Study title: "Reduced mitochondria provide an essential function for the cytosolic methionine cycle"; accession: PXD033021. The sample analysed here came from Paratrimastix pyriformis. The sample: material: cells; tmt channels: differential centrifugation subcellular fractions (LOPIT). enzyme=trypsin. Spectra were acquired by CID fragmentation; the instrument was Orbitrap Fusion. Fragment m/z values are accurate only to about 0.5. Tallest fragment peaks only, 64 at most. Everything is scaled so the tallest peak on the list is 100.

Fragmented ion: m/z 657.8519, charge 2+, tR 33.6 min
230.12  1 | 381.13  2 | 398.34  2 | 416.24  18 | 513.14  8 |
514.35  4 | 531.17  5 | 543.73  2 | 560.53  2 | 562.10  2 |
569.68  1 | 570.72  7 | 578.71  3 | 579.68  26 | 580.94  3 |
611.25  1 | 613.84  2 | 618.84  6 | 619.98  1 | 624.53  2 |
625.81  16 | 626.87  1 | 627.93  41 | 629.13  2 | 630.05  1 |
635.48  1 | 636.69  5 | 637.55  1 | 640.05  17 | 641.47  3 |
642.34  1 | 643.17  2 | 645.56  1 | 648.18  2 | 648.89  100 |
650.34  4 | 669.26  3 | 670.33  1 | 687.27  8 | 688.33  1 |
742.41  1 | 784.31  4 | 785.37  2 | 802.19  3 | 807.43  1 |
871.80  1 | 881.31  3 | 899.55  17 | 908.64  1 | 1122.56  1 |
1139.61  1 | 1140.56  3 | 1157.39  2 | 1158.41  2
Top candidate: [+229.1629]-GPEDRDQLR (99%)
Modified residues: a TMT 6/10/11-plex tag on the N-terminus | Formula: C51[13C]4H92N17[15N]O19 | Calculated monoisotopic mass: 1313.6891 Da | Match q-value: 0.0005 | Protein match: C3H1-type domain-containing protein (PAPYR_428, A0ABQ8UVP3) | Species: Paratrimastix pyriformis | Precursor neutral mass: 1313.689 Da
Fragment ions:
mz,ion
398.34,y3-H2O
416.24,y3
513.14,b3
531.17,y4
570.72,b8++
627.93,b4
648.89,precursor-H2O++
669.26,y5-H2O
687.27,y5
688.33,y5 13C
802.19,y6
881.31,b6-H2O
899.55,b6
1140.56,b8